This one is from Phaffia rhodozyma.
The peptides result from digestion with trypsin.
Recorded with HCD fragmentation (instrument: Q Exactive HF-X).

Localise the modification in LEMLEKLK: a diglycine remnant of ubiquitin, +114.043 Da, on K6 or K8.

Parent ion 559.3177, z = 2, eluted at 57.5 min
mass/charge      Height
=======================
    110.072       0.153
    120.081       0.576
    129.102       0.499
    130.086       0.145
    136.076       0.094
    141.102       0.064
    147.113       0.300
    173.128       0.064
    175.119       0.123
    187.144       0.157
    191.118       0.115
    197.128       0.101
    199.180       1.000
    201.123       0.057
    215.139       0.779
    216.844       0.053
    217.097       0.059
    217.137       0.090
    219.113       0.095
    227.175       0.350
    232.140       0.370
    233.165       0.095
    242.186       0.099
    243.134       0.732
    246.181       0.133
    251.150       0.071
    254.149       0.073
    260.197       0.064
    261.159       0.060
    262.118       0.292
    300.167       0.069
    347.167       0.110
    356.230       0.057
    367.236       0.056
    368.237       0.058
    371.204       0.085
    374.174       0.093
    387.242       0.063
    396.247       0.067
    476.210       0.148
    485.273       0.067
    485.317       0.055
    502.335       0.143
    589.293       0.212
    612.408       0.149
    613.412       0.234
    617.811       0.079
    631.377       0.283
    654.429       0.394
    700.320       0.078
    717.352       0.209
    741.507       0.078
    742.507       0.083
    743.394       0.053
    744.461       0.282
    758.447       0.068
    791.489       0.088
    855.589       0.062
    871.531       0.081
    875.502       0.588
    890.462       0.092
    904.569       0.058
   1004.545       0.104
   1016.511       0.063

The assignment to K6 agrees with y1 at 147.113 and y2 at 260.197, while the assignment to K8 does not. K6 carries the modification: LEMLEK[GG]LK.

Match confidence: 99%
Labelled peaks: a2 (215.139) | b2 (243.134) | y6 (875.502) | y1-H2O (129.102) | y1 (147.113) | y4 (631.377) | y5 (744.461) | y1-NH3 (130.086) | y3 (502.335) | y7 (1004.545) | y2-H2O (242.186) | b3 (374.174) | internal LEK[GG] (485.273) | y2 (260.197)